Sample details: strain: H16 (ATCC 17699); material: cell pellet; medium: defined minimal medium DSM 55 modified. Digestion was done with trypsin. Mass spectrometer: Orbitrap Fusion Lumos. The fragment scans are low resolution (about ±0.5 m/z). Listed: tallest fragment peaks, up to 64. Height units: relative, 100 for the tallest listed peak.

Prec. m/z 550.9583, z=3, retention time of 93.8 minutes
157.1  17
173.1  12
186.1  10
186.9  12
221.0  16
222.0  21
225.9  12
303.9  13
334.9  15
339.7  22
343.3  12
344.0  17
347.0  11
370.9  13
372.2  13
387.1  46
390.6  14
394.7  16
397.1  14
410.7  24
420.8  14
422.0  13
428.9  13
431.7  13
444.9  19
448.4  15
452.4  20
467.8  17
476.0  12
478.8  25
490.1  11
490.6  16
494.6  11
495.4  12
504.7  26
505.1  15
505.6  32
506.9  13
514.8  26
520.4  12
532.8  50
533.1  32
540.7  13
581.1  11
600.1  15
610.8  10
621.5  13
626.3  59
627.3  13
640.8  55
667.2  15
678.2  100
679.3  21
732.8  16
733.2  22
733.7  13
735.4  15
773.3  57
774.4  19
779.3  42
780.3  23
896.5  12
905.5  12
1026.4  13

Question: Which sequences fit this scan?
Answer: RADAVLFVTPEYNR
Match confidence: 0.99

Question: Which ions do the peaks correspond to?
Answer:
581.1,y4
678.2,y5
339.7,y5^2
779.3,y6
626.3,b6
773.3,b7
387.1,b7^2
397.1,b4-17
627.3,b6 13C
679.3,y5 13C
774.4,b7 13C
780.3,y6 13C

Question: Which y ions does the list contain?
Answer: y4, y5 and y6.

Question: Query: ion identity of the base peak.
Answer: m/z: 678.2 | Ion: y5 | Description: the last 5 residues (PEYNR), charge 1+

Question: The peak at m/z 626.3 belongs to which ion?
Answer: The peak at m/z 626.3 comes from b6, that is, the first 6 residues (RADAVL), charge 1+.

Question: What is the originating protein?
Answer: Acyl carrier protein phosphodiesterase (H16_A2290, Q0K9D5), residues 69 to 82.